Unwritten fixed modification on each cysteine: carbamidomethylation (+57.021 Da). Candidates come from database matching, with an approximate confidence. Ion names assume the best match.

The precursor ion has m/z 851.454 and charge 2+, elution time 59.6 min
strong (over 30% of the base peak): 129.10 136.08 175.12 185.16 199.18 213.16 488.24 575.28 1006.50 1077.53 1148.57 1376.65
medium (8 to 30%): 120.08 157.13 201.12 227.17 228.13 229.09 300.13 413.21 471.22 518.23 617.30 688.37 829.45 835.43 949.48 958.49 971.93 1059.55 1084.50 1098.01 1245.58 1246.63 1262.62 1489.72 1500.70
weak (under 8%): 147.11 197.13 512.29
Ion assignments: 120.08 F immonium; 175.12 y1; 185.16 a2; 201.12 internal-IS; 213.16 b2; 228.13 internal-IN; 229.09 internal-NN; 300.13 internal-NNA; 413.21 internal-INNA; 471.22 y4-17; 488.24 y4; 575.28 y5; 688.37 y6; 835.43 y7; 949.48 y8; 1006.50 y9; 1077.53 y10; 1148.57 y11; 1245.58 y12-17; 1262.62 y12; 1376.65 y13; 1489.72 y14
Ranking:
* IVINNAAGNFISPSER, 0.90
Formula: C74H120N22O24
Monoisotopic mass: 1700.8846 Da
Share of listed intensity explained: 73%
Cleavages seen: 12 of 15
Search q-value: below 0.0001
Organism: Dreissena polymorpha
Precursor neutral mass: 1700.893 Da
Order not shown by the fragments: I1-V2, P13-E15

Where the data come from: organism=Dreissena polymorpha. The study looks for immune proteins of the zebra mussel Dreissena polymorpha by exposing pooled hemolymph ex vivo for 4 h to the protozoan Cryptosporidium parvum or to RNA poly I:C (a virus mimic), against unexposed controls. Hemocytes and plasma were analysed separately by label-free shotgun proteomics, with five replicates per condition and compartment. For digestion, trypsin was used. Data acquired on Q Exactive HF.